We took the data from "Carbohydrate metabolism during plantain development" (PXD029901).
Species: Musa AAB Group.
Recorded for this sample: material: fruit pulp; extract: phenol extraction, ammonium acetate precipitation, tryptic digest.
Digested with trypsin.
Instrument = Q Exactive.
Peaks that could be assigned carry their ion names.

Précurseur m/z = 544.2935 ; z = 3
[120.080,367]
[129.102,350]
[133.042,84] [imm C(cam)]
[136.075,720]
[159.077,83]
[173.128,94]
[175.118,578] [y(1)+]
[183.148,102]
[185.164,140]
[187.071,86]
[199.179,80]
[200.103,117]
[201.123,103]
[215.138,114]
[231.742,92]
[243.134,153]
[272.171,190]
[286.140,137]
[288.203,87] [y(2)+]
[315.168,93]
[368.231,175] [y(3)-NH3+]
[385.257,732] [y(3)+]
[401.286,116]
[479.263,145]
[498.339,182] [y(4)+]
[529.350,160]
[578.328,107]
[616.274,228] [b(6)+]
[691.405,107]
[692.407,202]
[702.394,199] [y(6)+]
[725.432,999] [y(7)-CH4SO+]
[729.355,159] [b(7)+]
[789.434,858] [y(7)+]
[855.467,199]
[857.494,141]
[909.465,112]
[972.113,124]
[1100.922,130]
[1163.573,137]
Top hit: LGAC(+57.02)VDLISGM(+15.99)IPIR (high, 99%)
Modified residues: carbamidomethylation on C4 and oxidation on M11; Molecular formula: C70H123N19O21S2; Calculated monoisotopic mass: 1629.8582 Da; Precursor error: +0.3 ppm; Explained intensity: 48%; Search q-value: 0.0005; Precursor neutral mass: 1629.859 Da